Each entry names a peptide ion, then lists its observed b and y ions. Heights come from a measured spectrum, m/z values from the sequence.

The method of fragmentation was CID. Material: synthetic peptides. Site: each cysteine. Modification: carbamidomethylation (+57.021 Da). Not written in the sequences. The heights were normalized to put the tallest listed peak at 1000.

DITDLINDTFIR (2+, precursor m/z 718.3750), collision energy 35
mz:229.118, rel_int:40, ion:b2
mz:288.203, rel_int:110, ion:y2
mz:330.166, rel_int:50, ion:b3
mz:435.271, rel_int:220, ion:y3
mz:439.740, rel_int:10, ion:y7^2
mz:445.193, rel_int:210, ion:b4
mz:496.282, rel_int:20, ion:y8^2
mz:536.319, rel_int:160, ion:y4
mz:553.796, rel_int:40, ion:y9^2
mz:558.277, rel_int:570, ion:b5
mz:604.320, rel_int:510, ion:y10^2
mz:651.346, rel_int:310, ion:y5
mz:660.862, rel_int:40, ion:y11^2
mz:671.361, rel_int:540, ion:b6
mz:765.389, rel_int:1000, ion:y6
mz:785.404, rel_int:70, ion:b7
mz:878.473, rel_int:680, ion:y7
mz:900.431, rel_int:90, ion:b8
mz:991.557, rel_int:140, ion:y8
mz:1001.479, rel_int:200, ion:b9
mz:1106.584, rel_int:150, ion:y9
mz:1148.547, rel_int:130, ion:b10
mz:1207.632, rel_int:180, ion:y10
mz:1261.631, rel_int:220, ion:b11

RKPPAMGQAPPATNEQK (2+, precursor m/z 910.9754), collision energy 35
mz:285.203, rel_int:50, ion:b2
mz:404.214, rel_int:20, ion:y3
mz:518.257, rel_int:50, ion:y4
mz:550.346, rel_int:30, ion:b5
mz:566.308, rel_int:20, ion:b11^2
mz:570.786, rel_int:10, ion:y11^2
mz:601.827, rel_int:10, ion:b12^2
mz:619.305, rel_int:70, ion:y5
mz:652.351, rel_int:30, ion:b13^2
mz:681.386, rel_int:100, ion:b6
mz:690.342, rel_int:40, ion:y6
mz:738.408, rel_int:130, ion:b7
mz:768.877, rel_int:30, ion:y15^2
mz:773.893, rel_int:160, ion:b15^2
mz:787.394, rel_int:110, ion:y7
mz:832.925, rel_int:20, ion:y16^2
mz:837.923, rel_int:600, ion:b16^2
mz:866.466, rel_int:390, ion:b8
mz:884.447, rel_int:1000, ion:y8
mz:937.504, rel_int:990, ion:b9
mz:955.484, rel_int:110, ion:y9
mz:1034.556, rel_int:120, ion:b10
mz:1083.543, rel_int:10, ion:y10
mz:1131.609, rel_int:40, ion:b11
mz:1140.564, rel_int:70, ion:y11
mz:1202.646, rel_int:220, ion:b12
mz:1271.605, rel_int:40, ion:y12
mz:1303.694, rel_int:60, ion:b13
mz:1417.737, rel_int:100, ion:b14
mz:1439.695, rel_int:30, ion:y14
mz:1536.748, rel_int:280, ion:y15
mz:1546.779, rel_int:200, ion:b15
mz:1664.842, rel_int:10, ion:y16

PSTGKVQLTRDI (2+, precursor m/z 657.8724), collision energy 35
mz:286.140, rel_int:30, ion:b3
mz:343.161, rel_int:50, ion:b4
mz:349.695, rel_int:10, ion:b7^2
mz:403.230, rel_int:80, ion:y3
mz:422.748, rel_int:20, ion:y7^2
mz:456.761, rel_int:40, ion:b9^2
mz:471.256, rel_int:170, ion:b5
mz:486.795, rel_int:100, ion:y8^2
mz:504.278, rel_int:150, ion:y4
mz:515.306, rel_int:50, ion:y9^2
mz:534.812, rel_int:360, ion:b10^2
mz:565.830, rel_int:280, ion:y10^2
mz:570.325, rel_int:170, ion:b6
mz:592.325, rel_int:1000, ion:b11^2
mz:609.346, rel_int:170, ion:y11^2
mz:617.362, rel_int:200, ion:y5
mz:698.383, rel_int:50, ion:b7
mz:745.420, rel_int:450, ion:y6
mz:811.467, rel_int:70, ion:b8
mz:844.489, rel_int:550, ion:y7
mz:912.515, rel_int:60, ion:b9
mz:972.584, rel_int:80, ion:y8
mz:1029.605, rel_int:120, ion:y9
mz:1130.653, rel_int:70, ion:y10
mz:1183.643, rel_int:20, ion:b11
mz:1217.685, rel_int:20, ion:y11

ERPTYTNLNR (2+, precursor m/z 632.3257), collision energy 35
mz:286.151, rel_int:240, ion:b2
mz:289.162, rel_int:60, ion:y2
mz:309.172, rel_int:20, ion:y5^2
mz:383.204, rel_int:10, ion:b3
mz:390.704, rel_int:20, ion:y6^2
mz:402.246, rel_int:20, ion:y3
mz:431.706, rel_int:20, ion:b7^2
mz:441.227, rel_int:190, ion:y7^2
mz:484.251, rel_int:170, ion:b4
mz:488.248, rel_int:30, ion:b8^2
mz:489.754, rel_int:150, ion:y8^2
mz:516.289, rel_int:40, ion:y4
mz:567.804, rel_int:1000, ion:y9^2
mz:617.337, rel_int:110, ion:y5
mz:647.315, rel_int:20, ion:b5
mz:748.362, rel_int:30, ion:b6
mz:780.400, rel_int:110, ion:y6
mz:862.405, rel_int:60, ion:b7
mz:881.448, rel_int:50, ion:y7
mz:975.489, rel_int:60, ion:b8
mz:978.500, rel_int:980, ion:y8
mz:1089.532, rel_int:110, ion:b9

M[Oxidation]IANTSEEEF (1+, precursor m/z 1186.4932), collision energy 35
mz:446.207, rel_int:50, ion:b4
mz:547.254, rel_int:140, ion:b5
mz:553.214, rel_int:40, ion:y4
mz:634.286, rel_int:60, ion:b6
mz:640.246, rel_int:20, ion:y5
mz:741.294, rel_int:80, ion:y6
mz:763.329, rel_int:100, ion:b7
mz:855.337, rel_int:250, ion:y7
mz:892.372, rel_int:300, ion:b8
mz:926.374, rel_int:290, ion:y8
mz:1021.414, rel_int:1000, ion:b9
mz:1039.458, rel_int:20, ion:y9

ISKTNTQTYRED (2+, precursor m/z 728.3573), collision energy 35
mz:329.218, rel_int:40, ion:b3
mz:387.211, rel_int:30, ion:b7^2
mz:419.188, rel_int:130, ion:y3
mz:430.266, rel_int:100, ion:b4
mz:456.707, rel_int:40, ion:y7^2
mz:544.309, rel_int:60, ion:b5
mz:564.252, rel_int:30, ion:y9^2
mz:582.252, rel_int:270, ion:y4
mz:597.317, rel_int:250, ion:b10^2
mz:628.299, rel_int:1000, ion:y10^2
mz:645.357, rel_int:150, ion:b6
mz:661.839, rel_int:520, ion:b11^2
mz:671.815, rel_int:800, ion:y11^2
mz:683.299, rel_int:440, ion:y5
mz:773.415, rel_int:100, ion:b7
mz:811.358, rel_int:140, ion:y6
mz:874.463, rel_int:80, ion:b8
mz:912.406, rel_int:170, ion:y7
mz:1026.449, rel_int:470, ion:y8
mz:1037.526, rel_int:90, ion:b9
mz:1127.496, rel_int:990, ion:y9
mz:1193.627, rel_int:10, ion:b10
mz:1255.591, rel_int:10, ion:y10
mz:1342.623, rel_int:20, ion:y11

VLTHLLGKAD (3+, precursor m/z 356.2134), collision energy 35
mz:213.160, rel_int:120, ion:b2
mz:282.679, rel_int:10, ion:b5^2
mz:308.687, rel_int:30, ion:y6^2
mz:339.221, rel_int:20, ion:b6^2
mz:377.216, rel_int:40, ion:y7^2
mz:390.198, rel_int:50, ion:y4
mz:427.740, rel_int:1000, ion:y8^2
mz:451.266, rel_int:20, ion:b4
mz:484.282, rel_int:450, ion:y9^2
mz:503.282, rel_int:50, ion:y5
mz:616.366, rel_int:40, ion:y6

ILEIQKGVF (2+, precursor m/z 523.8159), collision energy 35
mz:166.086, rel_int:250, ion:y1
mz:227.175, rel_int:380, ion:b2
mz:265.155, rel_int:30, ion:y2
mz:322.176, rel_int:20, ion:y3
mz:356.218, rel_int:240, ion:b3
mz:391.742, rel_int:80, ion:b7^2
mz:410.732, rel_int:40, ion:y7^2
mz:441.276, rel_int:240, ion:b8^2
mz:450.271, rel_int:180, ion:y4
mz:467.274, rel_int:150, ion:y8^2
mz:469.302, rel_int:130, ion:b4
mz:578.330, rel_int:210, ion:y5
mz:597.361, rel_int:60, ion:b5
mz:691.414, rel_int:290, ion:y6
mz:725.456, rel_int:40, ion:b6
mz:782.477, rel_int:120, ion:b7
mz:820.456, rel_int:1000, ion:y7
mz:881.545, rel_int:840, ion:b8
mz:933.540, rel_int:50, ion:y8

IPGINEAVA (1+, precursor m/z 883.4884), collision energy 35
mz:381.250, rel_int:20, ion:b4
mz:495.293, rel_int:40, ion:b5
mz:624.335, rel_int:110, ion:b6
mz:695.372, rel_int:280, ion:b7
mz:770.404, rel_int:170, ion:y8
mz:794.441, rel_int:1000, ion:b8

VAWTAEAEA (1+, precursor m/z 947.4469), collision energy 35
mz:458.240, rel_int:30, ion:b4
mz:490.214, rel_int:20, ion:y5
mz:529.277, rel_int:50, ion:b5
mz:591.262, rel_int:40, ion:y6
mz:658.320, rel_int:190, ion:b6
mz:729.357, rel_int:370, ion:b7
mz:777.341, rel_int:90, ion:y7
mz:858.399, rel_int:1000, ion:b8